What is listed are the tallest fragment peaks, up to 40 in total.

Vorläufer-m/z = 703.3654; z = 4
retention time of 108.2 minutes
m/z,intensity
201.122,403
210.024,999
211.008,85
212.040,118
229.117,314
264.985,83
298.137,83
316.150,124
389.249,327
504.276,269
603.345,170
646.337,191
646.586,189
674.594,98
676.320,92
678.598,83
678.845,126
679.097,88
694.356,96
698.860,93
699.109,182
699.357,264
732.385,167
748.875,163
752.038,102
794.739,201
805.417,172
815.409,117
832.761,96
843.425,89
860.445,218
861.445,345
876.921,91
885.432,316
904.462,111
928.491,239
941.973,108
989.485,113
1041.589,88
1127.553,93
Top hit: VESLKEELIC(+57.02)LKQNHEQEVN(+0.98)TLR
Confidence: low, 50%
Close rivals: VESLKEELLC(+57.02)LKQNHEQEVN(+0.98)TLR [low, 50%]
Observed mass: 2809.432 Da
Marked peaks (best match): 389.25 is y3, 504.28 is y4, 603.35 is y5, 732.39 is y6, 860.45 is y7, 989.49 is y8, 748.88 is y12^2+, 805.42 is y13^2+, 885.43 is y14^2+, 941.97 is y15^2+, 1127.55 is y18^2+, 752.04 is y18^3+, 794.74 is y19^3+, 861.45 is y21^3+, 646.34 is y21^4+, 904.46 is y22^3+, 678.60 is y22^4+, 229.12 is b2, 316.15 is b3, 815.41 is b7, 928.49 is b8, 1041.59 is b9, 843.43 is y7-NH3, 676.32 is y11-NH3^2+, 876.92 is y14-NH3^2+, 298.14 is b3-H2O, 201.12 is a2, 698.86 is p-H2O^4+, 699.11 is p-NH3^4+, 646.59 is y21^4+ iso1, 678.85 is y22^4+ iso1, 679.10 is y22^4+ iso2, 699.36 is p-NH3^4+ iso1

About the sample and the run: Species listed for the study: Homo sapiens and Mus musculus. Digested with trypsin. Which instrument? Q Exactive.